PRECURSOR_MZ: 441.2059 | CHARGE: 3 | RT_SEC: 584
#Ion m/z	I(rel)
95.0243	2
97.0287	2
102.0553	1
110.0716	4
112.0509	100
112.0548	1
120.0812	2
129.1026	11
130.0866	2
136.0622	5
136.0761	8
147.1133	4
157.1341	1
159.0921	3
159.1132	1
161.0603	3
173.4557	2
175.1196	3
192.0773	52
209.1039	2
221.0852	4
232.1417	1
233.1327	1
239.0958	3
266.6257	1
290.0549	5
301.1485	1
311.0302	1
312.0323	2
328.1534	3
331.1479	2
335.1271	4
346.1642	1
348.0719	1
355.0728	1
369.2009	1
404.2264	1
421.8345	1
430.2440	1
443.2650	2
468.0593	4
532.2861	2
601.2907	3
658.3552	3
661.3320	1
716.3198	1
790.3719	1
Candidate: HAHWEEQTQR (confidence 90%)
Molecular formula: C56H80N20O18
Calculated monoisotopic mass: 1320.5959 Da
Error: -0.1 ppm
Bond coverage: 7 of 9
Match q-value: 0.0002
Residues the ladder does not order: H1-A2, T8-Q9
Assignments:
* 102.06 = imm(E)
* 110.07 = imm(H)
* 159.09 = imm(W)
* 175.12 = y1
* 209.10 = b2
* 266.63 = b4^2+
* 328.15 = b3-H2O
* 331.15 = b5^2+
* 346.16 = b3
* 404.23 = y3
* 532.29 = y4
* 661.33 = y5
* 790.37 = y6

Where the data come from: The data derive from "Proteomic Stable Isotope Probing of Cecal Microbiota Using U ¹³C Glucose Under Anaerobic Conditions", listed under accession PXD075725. The digesting enzyme was trypsin. Instrument: Orbitrap Fusion Lumos, HCD.